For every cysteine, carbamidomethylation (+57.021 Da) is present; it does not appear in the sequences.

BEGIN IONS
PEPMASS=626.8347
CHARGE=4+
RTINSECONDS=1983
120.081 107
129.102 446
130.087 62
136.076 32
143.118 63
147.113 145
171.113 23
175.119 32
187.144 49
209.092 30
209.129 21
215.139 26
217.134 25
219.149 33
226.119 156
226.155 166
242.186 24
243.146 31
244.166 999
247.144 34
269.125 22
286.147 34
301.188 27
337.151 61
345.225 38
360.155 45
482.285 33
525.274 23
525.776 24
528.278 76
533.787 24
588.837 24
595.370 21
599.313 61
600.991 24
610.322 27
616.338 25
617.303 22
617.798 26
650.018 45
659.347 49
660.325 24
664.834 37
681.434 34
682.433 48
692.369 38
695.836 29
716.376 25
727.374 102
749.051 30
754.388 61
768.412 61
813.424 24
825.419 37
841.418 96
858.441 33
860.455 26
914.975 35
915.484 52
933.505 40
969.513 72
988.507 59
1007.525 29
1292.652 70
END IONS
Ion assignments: 147.113 is y1 +K, 244.166 is y2 +P, 588.837 is y11^2, 768.412 is y14^2 +PFD, 528.278 is b4, 599.313 is b5 +A, 727.374 is b6 +Q, 841.418 is b7 +N, 969.513 is b8 +K, 533.787 is b9^2 +P, 664.834 is b11^2 +FD, 858.441 is b15^2, 754.388 is b20^3, 129.102 is y1-H2O, 130.087 is y1-NH3, 226.155 is y2-H2O, 269.125 is b2-NH3, 525.274 is b9-NH3^2, 813.424 is a7, 143.118 is int VA-CO, 171.113 is int VA, 219.149 is int VF-CO, 243.146 is int NK, 247.144 is int VF, 301.188 is int AKT, 360.155 is int PFD, 120.081 is immonium F, 525.776 is b9-NH3^2 iso1
Candidates, best first:
- ERIEAQNKPFDAKTSVFVAEPK, 99%
Modifications: none
Elemental formula: C112H178N30O35
Monoisotopic mass: 2503.3071 Da
Error: +1.0 ppm
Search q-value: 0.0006
Source protein: Myosin-8 (MYH8, P13535)
Taxon: Homo sapiens
Measured neutral mass: 2503.310 Da

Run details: Sample origin: Homo sapiens. The proteins had been digested by trypsin. Spectra were acquired by HCD fragmentation; the instrument was Q Exactive.